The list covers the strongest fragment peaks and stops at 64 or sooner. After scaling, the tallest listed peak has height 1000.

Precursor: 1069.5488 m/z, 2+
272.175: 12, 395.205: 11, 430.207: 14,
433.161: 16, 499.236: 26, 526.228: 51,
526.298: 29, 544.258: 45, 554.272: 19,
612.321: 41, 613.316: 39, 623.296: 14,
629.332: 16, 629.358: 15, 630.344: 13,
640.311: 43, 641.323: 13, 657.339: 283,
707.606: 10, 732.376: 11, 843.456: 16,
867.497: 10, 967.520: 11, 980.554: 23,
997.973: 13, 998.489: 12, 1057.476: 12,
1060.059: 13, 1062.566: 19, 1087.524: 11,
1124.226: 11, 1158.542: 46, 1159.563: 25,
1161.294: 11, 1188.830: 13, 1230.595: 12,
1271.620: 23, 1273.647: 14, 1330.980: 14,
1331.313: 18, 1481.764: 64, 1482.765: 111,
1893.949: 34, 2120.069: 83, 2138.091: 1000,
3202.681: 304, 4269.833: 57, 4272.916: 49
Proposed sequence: IMGGANLPLITQNFNTMFR
ID confidence: 90%
Modifications: none | Bonds covered: 8 of 18 | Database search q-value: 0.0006 | Neutral mass: 2137.083 Da | Peptide ends: one end was not made by the enzyme | Residues the ladder does not order: I1-M2, G3-A5, P8-L9, Q12-N15, T16-R19
Identified fragments:
430.207	b5
544.258	b6
554.272	y4
640.311	b7-NH3
657.339	b7
732.376	y12-H2O^2
980.554	b10
1057.476	y8
1158.542	y9
1271.620	y10
1481.764	y12
1482.765	y12 isotope
1893.949	y17
2138.091	parent

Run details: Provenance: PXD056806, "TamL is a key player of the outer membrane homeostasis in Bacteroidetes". Organism(s): Flavobacterium johnsoniae. Recorded for this sample: medium: CYE medium. Protease for the digest: trypsin. The mass spectrometer used for acquisition was timsTOF Pro.